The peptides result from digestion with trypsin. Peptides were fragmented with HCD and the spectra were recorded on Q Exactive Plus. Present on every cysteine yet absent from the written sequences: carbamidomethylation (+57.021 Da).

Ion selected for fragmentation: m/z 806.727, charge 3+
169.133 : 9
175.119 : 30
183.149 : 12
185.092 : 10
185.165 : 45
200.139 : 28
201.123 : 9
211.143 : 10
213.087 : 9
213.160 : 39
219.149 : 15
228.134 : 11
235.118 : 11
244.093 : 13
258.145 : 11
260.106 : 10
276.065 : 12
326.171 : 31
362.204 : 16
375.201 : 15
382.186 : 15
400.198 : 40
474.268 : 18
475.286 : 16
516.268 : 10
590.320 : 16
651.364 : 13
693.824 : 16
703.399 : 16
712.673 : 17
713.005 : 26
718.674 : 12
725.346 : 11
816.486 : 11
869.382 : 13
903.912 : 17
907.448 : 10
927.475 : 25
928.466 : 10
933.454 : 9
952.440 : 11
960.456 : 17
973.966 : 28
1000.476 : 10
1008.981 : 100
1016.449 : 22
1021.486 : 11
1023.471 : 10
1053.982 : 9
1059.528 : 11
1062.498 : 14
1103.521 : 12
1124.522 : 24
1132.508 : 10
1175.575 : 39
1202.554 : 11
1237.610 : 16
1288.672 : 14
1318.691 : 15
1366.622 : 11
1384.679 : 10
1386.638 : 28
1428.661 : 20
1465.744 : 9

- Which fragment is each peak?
  362.204 (y3 +SQK), 475.286 (y4 +L), 590.320 (y5 +D), 703.399 (y6 +L), 816.486 (y7 +I), 1318.691 (y12), 1465.744 (y13 +F), 973.966 (y17^2+), 1053.982 (y18^2+ +C), 1103.521 (y19^2+ +V), 213.160 (b2 +LV), 258.145 (y2-17), 185.165 (a2)

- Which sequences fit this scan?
  LVVCPSCHFSANTEILDLSQK (90%)
Looks chimeric with: DPLILEEQLTADEK (2+), giving 213.087 (b2), 326.171 (b3), 933.454 (y8), 1062.498 (y9), 1175.575 (y10), 1288.672 (y11)